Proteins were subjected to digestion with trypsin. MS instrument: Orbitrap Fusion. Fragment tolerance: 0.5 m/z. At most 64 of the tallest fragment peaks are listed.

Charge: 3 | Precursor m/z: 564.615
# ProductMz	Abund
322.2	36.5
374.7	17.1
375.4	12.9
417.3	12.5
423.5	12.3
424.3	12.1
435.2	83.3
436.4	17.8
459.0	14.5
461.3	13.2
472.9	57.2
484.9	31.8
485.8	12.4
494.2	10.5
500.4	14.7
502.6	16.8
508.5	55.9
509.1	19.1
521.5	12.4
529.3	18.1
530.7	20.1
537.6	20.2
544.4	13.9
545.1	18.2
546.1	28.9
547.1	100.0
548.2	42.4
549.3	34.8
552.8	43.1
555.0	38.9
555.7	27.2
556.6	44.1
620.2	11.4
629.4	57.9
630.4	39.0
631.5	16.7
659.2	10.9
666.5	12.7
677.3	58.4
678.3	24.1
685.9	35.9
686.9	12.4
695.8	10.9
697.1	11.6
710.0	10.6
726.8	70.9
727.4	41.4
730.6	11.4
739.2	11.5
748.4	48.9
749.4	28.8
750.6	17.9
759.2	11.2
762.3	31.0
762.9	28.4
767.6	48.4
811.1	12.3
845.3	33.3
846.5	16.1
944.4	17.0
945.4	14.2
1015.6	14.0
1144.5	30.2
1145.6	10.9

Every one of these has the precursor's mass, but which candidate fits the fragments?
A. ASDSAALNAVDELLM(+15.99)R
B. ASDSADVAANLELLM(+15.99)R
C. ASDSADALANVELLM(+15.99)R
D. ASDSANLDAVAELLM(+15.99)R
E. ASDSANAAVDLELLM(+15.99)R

Candidate D, ASDSANLDAVAELLM(+15.99)R. Count the b and y ions that match: 12 for A, 13 for B, 14 for C, 18 for D and 13 for E.

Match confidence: 0.99
Assigned peaks:
| m/z | ion |
|---|---|
| 322.2 | y2 |
| 374.7 | y6^2 |
| 435.2 | y3 |
| 436.4 | y3 M+1 |
| 472.9 | b10^2 |
| 508.5 | b11^2 |
| 546.1 | b6 |
| 629.4 | b13^2 |
| 659.2 | b7 |
| 666.5 | y12^2 |
| 677.3 | y5 |
| 678.3 | y5 M+1 |
| 685.9 | b14^2 |
| 710.0 | y13^2 |
| 748.4 | y6 |
| 749.4 | y6 M+1 |
| 759.2 | b15^2 |
| 767.6 | y14^2 |
| 811.1 | y15^2 |
| 845.3 | b9 |
| 944.4 | b10 |
| 1015.6 | b11 or y9-H2O |
| 1144.5 | b12 |
| 1145.6 | b12 M+1 |